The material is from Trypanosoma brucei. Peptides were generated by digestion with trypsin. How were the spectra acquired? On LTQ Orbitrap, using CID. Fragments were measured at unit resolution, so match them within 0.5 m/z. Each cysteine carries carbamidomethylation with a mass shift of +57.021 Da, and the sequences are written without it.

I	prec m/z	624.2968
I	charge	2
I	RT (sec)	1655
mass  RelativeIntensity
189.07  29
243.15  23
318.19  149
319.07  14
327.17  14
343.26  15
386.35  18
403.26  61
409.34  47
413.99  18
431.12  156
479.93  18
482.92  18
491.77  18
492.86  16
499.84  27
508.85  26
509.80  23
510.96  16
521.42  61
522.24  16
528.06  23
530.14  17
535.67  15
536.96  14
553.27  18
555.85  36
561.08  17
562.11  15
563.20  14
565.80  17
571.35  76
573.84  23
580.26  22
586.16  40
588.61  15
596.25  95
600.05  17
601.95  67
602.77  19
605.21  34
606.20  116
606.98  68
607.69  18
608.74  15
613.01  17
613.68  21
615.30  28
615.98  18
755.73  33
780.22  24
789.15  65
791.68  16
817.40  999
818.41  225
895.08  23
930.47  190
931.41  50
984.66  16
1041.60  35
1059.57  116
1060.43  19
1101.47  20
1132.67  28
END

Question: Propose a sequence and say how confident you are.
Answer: GMELPDSELEK
Conf.: high, 99%

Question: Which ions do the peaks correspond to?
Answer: 189.07 (b_2), 318.19 (b_3), 403.26 (a_4), 409.34 (y_7 2+), 431.12 (b_4), 596.25 (y_10 2+), 605.21 (y_5), 817.40 (y_7), 818.41 (y_7 iso1), 930.47 (y_8), 931.41 (y_8 iso1), 1041.60 (y_9-H2O), 1059.57 (y_9), 1060.43 (y_9 iso1), 1101.47 (b_10)

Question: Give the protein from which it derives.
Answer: Thimet oligopeptidase A, putative (Tb07.8P12.250, Q57U35), residues 153 to 163.

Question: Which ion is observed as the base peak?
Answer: The signal at m/z 817.40 corresponds to y_7, namely the last 7 residues (PDSELEK), charge 1+.

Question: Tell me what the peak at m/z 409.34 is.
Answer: m/z 409.34 represents y_7 2+, namely the last 7 residues (PDSELEK), charge 2+.

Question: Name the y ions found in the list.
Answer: y5, y7, y8, y9 and y10.